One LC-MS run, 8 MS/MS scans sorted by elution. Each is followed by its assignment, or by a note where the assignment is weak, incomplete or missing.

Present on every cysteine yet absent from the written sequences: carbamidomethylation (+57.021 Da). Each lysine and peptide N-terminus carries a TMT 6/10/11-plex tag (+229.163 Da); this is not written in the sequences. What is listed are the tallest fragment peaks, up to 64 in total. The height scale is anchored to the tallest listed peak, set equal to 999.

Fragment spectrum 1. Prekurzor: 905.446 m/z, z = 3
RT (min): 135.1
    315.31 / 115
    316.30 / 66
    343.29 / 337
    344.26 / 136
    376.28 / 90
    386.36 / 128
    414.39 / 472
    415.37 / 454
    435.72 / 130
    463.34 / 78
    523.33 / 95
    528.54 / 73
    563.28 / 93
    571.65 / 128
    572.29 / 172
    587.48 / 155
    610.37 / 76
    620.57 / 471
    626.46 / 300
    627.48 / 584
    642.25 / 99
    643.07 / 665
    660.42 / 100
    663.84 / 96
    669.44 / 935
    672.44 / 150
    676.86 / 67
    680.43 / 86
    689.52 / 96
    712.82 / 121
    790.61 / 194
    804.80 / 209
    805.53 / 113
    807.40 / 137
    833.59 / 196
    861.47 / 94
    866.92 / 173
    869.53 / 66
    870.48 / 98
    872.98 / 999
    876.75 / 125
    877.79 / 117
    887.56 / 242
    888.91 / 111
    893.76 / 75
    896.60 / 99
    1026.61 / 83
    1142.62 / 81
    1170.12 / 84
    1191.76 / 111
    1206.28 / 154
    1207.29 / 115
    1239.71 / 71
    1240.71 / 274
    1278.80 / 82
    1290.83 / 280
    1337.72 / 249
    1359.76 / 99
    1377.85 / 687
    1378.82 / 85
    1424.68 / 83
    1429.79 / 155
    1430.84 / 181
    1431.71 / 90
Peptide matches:
1. IPMTPTSSFVSPPPPTAS[Phospho]PHSNR	90%
2. IPMTPTSSFVSPPPPT[Phospho]ASPHSNR	5%
Ion assignments (best match): 376.28 = y_3, 610.37 = y_5, 1240.71 = y_11, 414.39 = y_11+++, 1337.72 = y_12, 669.44 = y_12++, 1424.68 = y_13, 712.82 = y_13++, 343.29 = b_1, 672.44 = b_4, 1191.76 = b_9, 1290.83 = b_10, 1377.85 = b_11, 689.52 = b_11++, 1170.12 = b_20++, 1239.71 = y_12-H3PO4, 660.42 = y_12-H2O++, 1026.61 = b_8-H2O, 680.43 = b_11-H2O++, 315.31 = a_1, 620.57 = y_12-H3PO4++ or y_11++, 870.48 = b_6 or y_16-H2O++, 872.98 = parent-H3PO4+++, 1378.82 = b_11 iso1

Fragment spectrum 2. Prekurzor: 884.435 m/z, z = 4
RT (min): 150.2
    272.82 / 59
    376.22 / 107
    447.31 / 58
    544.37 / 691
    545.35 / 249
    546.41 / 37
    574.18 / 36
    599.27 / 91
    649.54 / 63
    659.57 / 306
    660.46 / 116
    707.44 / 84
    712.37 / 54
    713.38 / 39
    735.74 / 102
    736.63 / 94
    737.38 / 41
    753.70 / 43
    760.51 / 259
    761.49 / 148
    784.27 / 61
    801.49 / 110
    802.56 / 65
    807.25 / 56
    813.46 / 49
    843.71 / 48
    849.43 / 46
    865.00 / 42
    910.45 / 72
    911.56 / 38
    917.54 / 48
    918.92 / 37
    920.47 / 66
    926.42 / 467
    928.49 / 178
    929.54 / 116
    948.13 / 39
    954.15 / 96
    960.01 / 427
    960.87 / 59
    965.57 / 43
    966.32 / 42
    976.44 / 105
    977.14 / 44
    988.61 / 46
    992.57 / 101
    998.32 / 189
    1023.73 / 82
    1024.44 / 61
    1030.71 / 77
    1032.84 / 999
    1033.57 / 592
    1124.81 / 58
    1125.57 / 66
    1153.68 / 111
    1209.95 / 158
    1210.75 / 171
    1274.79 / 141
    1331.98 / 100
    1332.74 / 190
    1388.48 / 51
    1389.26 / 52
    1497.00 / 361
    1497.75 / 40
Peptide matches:
1. ELASVN[Deamidated]GHSGDDGPPGDDLPSGIEDITDPAK	60%
Ion assignments: 376.22 = y_1, 447.31 = y_2, 544.37 = y_3, 659.57 = y_4, 760.51 = y_5, 988.61 = y_7, 1033.57 = y_18++, 1497.00 = y_28++, 998.32 = y_28+++, 1125.57 = b_9, 649.54 = b_11++, 735.74 = b_13++, 1032.84 = b_19++, 1124.81 = b_21++, 1209.95 = b_23++, 1331.98 = b_25++, 1388.48 = b_26++, 1023.73 = b_19-H2O++, 545.35 = y_3 iso1, 660.46 = y_4 iso1, 761.49 = y_5 iso1

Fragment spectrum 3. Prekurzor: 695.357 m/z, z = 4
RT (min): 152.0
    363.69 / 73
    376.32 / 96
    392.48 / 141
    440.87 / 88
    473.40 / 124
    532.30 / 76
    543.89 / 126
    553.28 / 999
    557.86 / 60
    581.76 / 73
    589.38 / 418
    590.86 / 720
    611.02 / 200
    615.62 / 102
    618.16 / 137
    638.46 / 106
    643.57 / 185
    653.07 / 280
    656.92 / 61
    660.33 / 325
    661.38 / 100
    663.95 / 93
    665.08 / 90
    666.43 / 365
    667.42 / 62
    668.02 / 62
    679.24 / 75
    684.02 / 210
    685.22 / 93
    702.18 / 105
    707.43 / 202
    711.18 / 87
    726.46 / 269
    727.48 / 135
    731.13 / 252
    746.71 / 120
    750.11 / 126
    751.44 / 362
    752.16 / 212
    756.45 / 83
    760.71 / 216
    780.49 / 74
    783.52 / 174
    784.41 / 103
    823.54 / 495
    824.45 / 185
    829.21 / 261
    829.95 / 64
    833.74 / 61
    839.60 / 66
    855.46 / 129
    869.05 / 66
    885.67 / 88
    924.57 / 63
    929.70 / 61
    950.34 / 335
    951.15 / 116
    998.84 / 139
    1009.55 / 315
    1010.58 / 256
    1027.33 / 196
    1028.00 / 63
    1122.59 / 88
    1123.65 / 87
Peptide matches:
1. PYVHGPPQDLSVHLWYAGPMER	99%
Ion assignments: 532.30 = y_4, 660.33 = y_6, 823.54 = y_7, 1009.55 = y_8, 1122.59 = y_9, 950.34 = y_16++, 998.84 = y_17++, 666.43 = y_17+++, 1027.33 = y_18++, 726.46 = b_4, 363.69 = b_4++, 783.52 = b_5, 392.48 = b_5++, 440.87 = b_6++, 611.02 = b_9++, 711.18 = b_11++, 760.71 = b_12++, 829.21 = b_13++, 885.67 = b_14++, 590.86 = b_14+++, 653.07 = b_15+++, 707.43 = b_16+++, 750.11 = b_18+++, 751.44 = b_12-H2O++, 553.28 = b_13+++ or b_8++, 589.38 = y_5 or b_3, 731.13 = b_17+++ or y_19+++, 661.38 = y_6 iso1, 727.48 = b_4 iso1, 784.41 = b_5 iso1, 824.45 = y_7 iso1, 1010.58 = y_8 iso1

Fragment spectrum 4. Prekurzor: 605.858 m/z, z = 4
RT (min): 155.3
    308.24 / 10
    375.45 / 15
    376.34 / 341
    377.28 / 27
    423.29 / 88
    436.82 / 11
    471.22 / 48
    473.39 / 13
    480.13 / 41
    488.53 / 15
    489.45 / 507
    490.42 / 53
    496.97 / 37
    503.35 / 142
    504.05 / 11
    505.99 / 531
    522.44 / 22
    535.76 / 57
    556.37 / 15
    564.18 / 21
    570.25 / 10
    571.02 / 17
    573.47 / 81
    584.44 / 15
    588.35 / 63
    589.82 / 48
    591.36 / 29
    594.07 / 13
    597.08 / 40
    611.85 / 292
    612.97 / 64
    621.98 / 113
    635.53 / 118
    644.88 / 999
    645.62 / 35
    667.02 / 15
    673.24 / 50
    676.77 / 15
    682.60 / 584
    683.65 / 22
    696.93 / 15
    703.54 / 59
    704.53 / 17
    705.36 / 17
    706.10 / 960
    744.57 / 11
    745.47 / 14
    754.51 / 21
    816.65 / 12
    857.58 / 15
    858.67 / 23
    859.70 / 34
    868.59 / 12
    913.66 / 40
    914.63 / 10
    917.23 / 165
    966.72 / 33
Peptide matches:
1. VPGHHN[Deamidated]GVTIPAPPLDVLK	90%
Ion assignments: 376.34 = y_1, 489.45 = y_2, 588.35 = y_3, 703.54 = y_4, 913.66 = y_6, 505.99 = y_7++, 621.98 = b_10++, 706.10 = b_12++, 754.51 = b_13++, 503.35 = b_13+++, 859.70 = b_15++, 573.47 = b_15+++, 917.23 = b_16++, 611.85 = b_16+++, 966.72 = b_17++, 644.88 = b_17+++, 682.60 = b_18+++, 377.28 = y_1 iso1, 490.42 = y_2 iso1, 704.53 = y_4 iso1, 914.63 = y_6 iso1

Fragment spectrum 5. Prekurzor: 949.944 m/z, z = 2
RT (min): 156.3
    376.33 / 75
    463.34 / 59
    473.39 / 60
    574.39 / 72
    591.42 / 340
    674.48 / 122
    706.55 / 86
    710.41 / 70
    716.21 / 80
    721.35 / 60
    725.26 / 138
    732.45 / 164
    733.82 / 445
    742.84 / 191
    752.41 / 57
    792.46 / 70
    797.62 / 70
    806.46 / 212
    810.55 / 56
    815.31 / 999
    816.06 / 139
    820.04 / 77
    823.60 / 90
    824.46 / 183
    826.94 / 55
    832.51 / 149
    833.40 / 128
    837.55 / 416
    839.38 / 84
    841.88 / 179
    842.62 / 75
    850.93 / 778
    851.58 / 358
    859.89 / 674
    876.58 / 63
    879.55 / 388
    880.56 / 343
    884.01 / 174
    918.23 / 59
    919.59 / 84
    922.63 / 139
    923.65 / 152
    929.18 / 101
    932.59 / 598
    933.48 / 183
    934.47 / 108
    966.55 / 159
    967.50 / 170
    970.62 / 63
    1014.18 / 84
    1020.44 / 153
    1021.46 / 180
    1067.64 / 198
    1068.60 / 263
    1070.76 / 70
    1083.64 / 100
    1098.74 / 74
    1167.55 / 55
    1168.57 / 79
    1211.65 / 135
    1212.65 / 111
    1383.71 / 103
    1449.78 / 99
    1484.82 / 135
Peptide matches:
1. LSGNMFSTGSGNTYAY	80%
Ion assignments: 832.51 = y_8, 933.48 = y_9, 1020.44 = y_10, 1167.55 = y_11, 732.45 = b_5, 879.55 = b_6, 966.55 = b_7, 1067.64 = b_8, 1211.65 = b_10, 851.58 = a_6, 934.47 = y_9 iso1, 1212.65 = b_10 iso1

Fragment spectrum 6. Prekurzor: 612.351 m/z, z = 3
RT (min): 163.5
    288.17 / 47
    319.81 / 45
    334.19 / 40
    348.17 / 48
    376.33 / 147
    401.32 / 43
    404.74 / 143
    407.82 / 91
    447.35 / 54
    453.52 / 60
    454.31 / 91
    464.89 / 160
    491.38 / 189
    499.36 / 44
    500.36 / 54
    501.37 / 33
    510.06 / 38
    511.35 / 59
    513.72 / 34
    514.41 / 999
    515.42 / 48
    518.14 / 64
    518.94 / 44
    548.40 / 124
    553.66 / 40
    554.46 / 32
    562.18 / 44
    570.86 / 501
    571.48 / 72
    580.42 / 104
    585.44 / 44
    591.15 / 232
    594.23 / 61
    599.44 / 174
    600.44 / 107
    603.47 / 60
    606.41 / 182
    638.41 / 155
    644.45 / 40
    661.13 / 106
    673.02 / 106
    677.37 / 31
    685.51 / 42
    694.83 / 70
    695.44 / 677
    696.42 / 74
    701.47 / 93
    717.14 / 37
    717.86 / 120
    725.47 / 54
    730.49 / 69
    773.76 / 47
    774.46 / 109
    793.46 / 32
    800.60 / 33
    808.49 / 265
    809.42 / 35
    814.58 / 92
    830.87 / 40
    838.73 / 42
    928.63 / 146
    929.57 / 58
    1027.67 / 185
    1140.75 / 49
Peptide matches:
1. Q[Deamidated]RGDQLVPFSTK	35%
Ion assignments: 376.33 = y_1, 808.49 = y_5, 404.74 = y_5++, 454.31 = y_6++, 661.13 = y_10++, 928.63 = b_6, 464.89 = b_6++, 1027.67 = b_7, 514.41 = b_7++, 606.41 = parent-H2O+++, 809.42 = y_5 iso1, 929.57 = b_6 iso1

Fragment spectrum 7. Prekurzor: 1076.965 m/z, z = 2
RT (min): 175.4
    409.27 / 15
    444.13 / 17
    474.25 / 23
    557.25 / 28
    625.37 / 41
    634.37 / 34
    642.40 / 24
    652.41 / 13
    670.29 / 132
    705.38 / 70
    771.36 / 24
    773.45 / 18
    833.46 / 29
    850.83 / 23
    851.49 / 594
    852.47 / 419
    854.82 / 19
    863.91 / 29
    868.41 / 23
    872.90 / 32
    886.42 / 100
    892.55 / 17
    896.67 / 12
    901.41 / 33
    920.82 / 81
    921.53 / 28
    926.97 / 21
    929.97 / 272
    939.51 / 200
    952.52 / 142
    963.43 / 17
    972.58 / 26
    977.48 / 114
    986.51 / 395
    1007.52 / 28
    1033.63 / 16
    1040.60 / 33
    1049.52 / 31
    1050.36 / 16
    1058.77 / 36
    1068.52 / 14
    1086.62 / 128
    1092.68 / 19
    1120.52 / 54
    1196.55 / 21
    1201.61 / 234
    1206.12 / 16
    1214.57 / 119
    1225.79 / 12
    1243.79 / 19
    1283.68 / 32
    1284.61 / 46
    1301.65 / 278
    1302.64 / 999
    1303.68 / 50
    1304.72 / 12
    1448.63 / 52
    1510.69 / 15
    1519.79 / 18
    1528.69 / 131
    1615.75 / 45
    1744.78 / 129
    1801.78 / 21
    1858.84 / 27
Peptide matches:
1. DECAFSFDTPESEGGLY	99%
Ion assignments: 409.27 = y_4, 625.37 = y_6, 851.49 = y_8, 952.52 = y_9, 1214.57 = y_11, 1301.65 = y_12, 1448.63 = y_13, 474.25 = b_2, 634.37 = b_3, 705.38 = b_4, 939.51 = b_6, 1086.62 = b_7, 1201.61 = b_8, 1302.64 = b_9, 1528.69 = b_11, 1615.75 = b_12, 1744.78 = b_13, 1801.78 = b_14, 1858.84 = b_15, 833.46 = y_8-H2O, 1049.52 = y_10-H2O, 1196.55 = y_11-H2O, 1283.68 = y_12-H2O, 921.53 = b_6-H2O, 1068.52 = b_7-H2O, 1284.61 = b_9-H2O, 1510.69 = b_11-H2O, 1050.36 = y_10-H2O iso1, 1303.68 = b_9 iso1

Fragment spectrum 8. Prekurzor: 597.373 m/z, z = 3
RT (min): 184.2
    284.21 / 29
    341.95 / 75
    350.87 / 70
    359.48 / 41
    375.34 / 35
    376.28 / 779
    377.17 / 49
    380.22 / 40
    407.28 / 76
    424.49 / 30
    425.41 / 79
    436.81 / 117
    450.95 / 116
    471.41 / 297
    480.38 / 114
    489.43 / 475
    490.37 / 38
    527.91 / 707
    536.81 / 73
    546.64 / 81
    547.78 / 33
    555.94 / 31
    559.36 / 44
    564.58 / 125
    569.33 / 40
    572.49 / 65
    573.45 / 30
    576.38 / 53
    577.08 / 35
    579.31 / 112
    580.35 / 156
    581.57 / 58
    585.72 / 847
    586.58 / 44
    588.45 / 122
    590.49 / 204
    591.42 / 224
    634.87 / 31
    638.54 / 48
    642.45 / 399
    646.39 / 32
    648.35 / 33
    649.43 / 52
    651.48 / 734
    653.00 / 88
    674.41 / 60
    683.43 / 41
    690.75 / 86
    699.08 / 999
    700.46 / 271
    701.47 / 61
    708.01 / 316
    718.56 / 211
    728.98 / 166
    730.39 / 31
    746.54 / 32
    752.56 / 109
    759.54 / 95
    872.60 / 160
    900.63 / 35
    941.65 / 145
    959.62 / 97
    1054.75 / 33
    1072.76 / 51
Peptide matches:
1. TVSQ[Deamidated]IISLQTLK	95%
Ion assignments: 376.28 = y_1, 489.43 = y_2, 590.49 = y_3, 718.56 = y_4, 646.39 = b_4, 759.54 = b_5, 872.60 = b_6, 436.81 = b_6++, 959.62 = b_7, 480.38 = b_7++, 1072.76 = b_8, 651.48 = b_10++, 708.01 = b_11++, 572.49 = y_3-H2O, 700.46 = y_4-H2O, 900.63 = y_6-H2O, 450.95 = y_6-H2O++, 941.65 = b_7-H2O, 527.91 = b_8-H2O++, 642.45 = b_10-H2O++, 699.08 = b_11-H2O++, 471.41 = y_2-H2O or b_7-H2O++, 591.42 = parent-H2O+++, 377.17 = y_1 iso1, 490.37 = y_2 iso1

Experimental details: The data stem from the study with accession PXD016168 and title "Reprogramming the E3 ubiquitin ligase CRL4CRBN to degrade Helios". In terms of species, the sample is from Homo sapiens. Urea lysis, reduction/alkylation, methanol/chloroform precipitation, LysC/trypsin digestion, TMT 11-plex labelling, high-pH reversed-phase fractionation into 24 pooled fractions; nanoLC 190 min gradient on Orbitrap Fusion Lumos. Conditions of this sample: run type: fraction series; strain: Jurkat; material: cells; health: T-cell acute lymphoblastic leukemia cell line; time: 4 hours; tmt channels: vehicle (DMSO) x3, ALV1 1 µM, ALV2 1 µM; fraction: 14. Digested with trypsin. The measurements used Orbitrap Fusion Lumos as the mass spectrometer and CID for fragmentation. Low-resolution MS/MS; allow 0.5 m/z on fragment masses.